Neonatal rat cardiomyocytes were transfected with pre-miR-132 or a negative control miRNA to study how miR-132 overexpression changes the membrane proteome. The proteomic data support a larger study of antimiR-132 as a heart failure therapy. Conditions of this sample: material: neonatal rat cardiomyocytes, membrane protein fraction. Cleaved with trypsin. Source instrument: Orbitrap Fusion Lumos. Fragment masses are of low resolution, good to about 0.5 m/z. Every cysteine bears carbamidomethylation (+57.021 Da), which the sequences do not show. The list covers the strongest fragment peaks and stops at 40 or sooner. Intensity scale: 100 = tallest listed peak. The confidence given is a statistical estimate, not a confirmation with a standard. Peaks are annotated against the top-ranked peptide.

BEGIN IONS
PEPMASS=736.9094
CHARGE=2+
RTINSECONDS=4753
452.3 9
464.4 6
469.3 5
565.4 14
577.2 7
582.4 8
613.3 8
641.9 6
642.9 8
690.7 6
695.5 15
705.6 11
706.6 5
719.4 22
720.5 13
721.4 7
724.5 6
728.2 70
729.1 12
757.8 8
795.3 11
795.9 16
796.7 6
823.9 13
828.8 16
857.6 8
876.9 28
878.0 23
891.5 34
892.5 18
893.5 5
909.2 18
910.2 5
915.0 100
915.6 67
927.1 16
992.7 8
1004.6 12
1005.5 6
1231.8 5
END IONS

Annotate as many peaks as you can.
464.4: y4, 577.2: y5, 705.6: y6, 891.5: y7, 1004.6: y8, 1231.8: y10, 469.3: b4, 582.4: b5, 452.3: b4-NH3, 565.4: b5-NH3, 992.7: b8-NH3, 728.2: precursor-H2O++, 706.6: y6 13C, 892.5: y7 13C, 1005.5: y8 13C

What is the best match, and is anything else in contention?
1. QLNLIWQLTDTK	0.99

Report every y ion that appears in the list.
y4, y5, y6, y7, y8 and y10.

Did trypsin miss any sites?
No missed cleavages.

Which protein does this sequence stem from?
CD276 antigen (Cd276, Q7TPB4), residues 62 to 73.